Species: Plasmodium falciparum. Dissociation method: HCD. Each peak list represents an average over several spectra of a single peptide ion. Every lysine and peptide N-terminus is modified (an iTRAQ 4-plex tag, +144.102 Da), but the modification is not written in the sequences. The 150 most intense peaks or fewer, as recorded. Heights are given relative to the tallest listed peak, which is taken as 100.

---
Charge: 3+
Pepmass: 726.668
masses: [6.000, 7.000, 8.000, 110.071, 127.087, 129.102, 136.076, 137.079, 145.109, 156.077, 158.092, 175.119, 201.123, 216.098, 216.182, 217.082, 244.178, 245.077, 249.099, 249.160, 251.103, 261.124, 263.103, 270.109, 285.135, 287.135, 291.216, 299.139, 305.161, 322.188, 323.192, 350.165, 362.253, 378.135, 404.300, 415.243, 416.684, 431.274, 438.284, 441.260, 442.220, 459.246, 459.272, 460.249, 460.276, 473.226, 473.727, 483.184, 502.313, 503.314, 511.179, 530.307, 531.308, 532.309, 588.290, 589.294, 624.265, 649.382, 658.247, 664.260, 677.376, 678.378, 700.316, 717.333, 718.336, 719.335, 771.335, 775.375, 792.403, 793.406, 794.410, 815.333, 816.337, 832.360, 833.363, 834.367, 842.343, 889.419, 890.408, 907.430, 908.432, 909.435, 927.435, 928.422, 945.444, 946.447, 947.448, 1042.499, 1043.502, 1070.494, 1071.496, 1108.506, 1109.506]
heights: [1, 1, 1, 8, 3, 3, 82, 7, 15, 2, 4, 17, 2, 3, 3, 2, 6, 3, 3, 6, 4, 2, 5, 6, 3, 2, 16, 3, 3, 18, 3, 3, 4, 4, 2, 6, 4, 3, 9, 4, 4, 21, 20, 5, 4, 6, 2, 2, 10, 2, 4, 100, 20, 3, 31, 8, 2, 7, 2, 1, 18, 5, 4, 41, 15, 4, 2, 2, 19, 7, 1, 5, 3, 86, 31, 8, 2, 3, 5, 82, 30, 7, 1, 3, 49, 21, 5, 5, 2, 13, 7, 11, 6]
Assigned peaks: y1 +R 175.12 | y2 +F 322.19 | y3 +H 459.25 | y4 +E 588.29 | y5 +E 717.33 | y6 +D 832.36 | y6^2 416.68 | y7 +I 945.44 | y7^2 473.23 | y8 +Y 1108.51 | b1 +V 244.18 | b3 +TN 459.27 | b4 +A 530.31 | b5 +F 677.38 | b6 +D 792.40 | b7 +D 907.43 | b8 +Y 1070.49 | y1-NH3 158.09 | y2-NH3 305.16 | y3-NH3 442.22 | y5-H2O^2 350.17 | y6-NH3 815.33 | y7-H2O 927.44 | y7-NH3 928.42 | b3-H2O 441.26 | b6-NH3 775.38 | b7-H2O 889.42 | b7-NH3 890.41 | a1 216.18 | a3 431.27 | a4 502.31 | a5 649.38 | a8 1042.50 | TN internal 216.10 | DE-CO internal 217.08 | DE internal 245.08 | FD internal 263.10 | HF internal 285.14 | TNA internal 287.14 | FDD internal 378.14 | DEEH internal 511.18 | imm. H 110.07 | imm. Y 136.08 | whole tag 145.11 | imm. Y+i 137.08 | y2+i 323.19 | y3+i 460.25 | b3+i 460.28 | y7^2+i 473.73 | a4+i 503.31 | b4+i 531.31 | b4+2i 532.31 | y4+i 589.29 | b5+i 678.38 | y5+i 718.34 | y5+2i 719.34 | b6+i 793.41 | b6+2i 794.41 | y6-NH3+i 816.34 | y6+i 833.36 | y6+2i 834.37 | b7+i 908.43 | b7+2i 909.44 | y7+i 946.45 | y7+2i 947.45 | a8+i 1043.50 | b8+i 1071.50 | y8+i 1109.51
Best hit: VTNAFDDYYIDEEHFR
Assignment confidence: confident, 99%
Calculated mass: 2176.9823 Da
Explained intensity: 92%
Bond coverage: 14 of 15
Order not shown by the fragments: T2-N3